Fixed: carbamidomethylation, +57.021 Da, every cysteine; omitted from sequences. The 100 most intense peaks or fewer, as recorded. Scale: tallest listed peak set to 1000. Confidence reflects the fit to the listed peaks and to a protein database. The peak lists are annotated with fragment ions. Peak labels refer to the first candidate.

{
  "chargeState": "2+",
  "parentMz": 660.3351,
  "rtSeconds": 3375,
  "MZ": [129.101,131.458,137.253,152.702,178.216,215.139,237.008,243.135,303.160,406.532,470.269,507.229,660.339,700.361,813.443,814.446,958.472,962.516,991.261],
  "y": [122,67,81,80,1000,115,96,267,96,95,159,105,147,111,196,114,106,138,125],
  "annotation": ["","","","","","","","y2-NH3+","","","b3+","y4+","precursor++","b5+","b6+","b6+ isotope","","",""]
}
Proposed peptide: INK[GG]TEICSQL, 90%
Mods: a diglycine remnant of ubiquitin on K3; Chemical formula: C54H94N16O20S; Calculated mass: 1318.6551 Da; Error: +0.4 ppm; Intensity explained: 34%; Bonds covered: 3 of 9; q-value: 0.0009; Protein: STEAP1 protein (STEAP1, Q9UHE8); Location: 330-339; Taxon: Homo sapiens; Neutral mass: 1318.656 Da

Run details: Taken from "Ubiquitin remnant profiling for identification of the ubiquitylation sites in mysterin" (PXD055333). Source organism: Homo sapiens. Experimental condition: strain: HEK293T; material: cells; genotype: mysterin RING finger and RZ finger mutant (H4014N/H4509A) overexpression; extract: K-ε-GG ubiquitin remnant peptide enrichment. Proteins were subjected to digestion with trypsin. How were the spectra acquired? On Orbitrap Fusion Lumos, using HCD.